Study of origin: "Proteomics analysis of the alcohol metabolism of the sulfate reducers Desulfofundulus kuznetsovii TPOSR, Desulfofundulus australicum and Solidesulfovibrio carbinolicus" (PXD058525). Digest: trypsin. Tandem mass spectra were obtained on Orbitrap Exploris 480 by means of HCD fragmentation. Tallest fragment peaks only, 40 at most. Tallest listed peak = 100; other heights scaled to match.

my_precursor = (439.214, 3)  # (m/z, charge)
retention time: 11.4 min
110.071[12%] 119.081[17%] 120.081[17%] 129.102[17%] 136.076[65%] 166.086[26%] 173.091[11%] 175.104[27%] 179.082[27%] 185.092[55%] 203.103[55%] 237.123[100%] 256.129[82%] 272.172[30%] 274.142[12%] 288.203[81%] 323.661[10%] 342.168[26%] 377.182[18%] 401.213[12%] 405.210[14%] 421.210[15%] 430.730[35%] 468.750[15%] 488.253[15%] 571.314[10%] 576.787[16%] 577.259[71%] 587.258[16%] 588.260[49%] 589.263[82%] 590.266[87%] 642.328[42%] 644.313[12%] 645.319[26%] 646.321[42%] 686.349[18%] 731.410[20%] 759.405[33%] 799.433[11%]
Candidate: YSEHLDAVEPR [90%]
Intensity explained: 13%; Cleavages seen: 6 of 10; Neutral mass: 1314.620 Da; Order taken from the database: S2-E3, D6-V8, P10-R11
Peak identities:
136.076 → imm(Y)
272.172 → y2
686.349 → y6
576.787 → y10(2+)
468.750 → y8(2+)
110.071 → imm(H)
401.213 → y3
799.433 → y7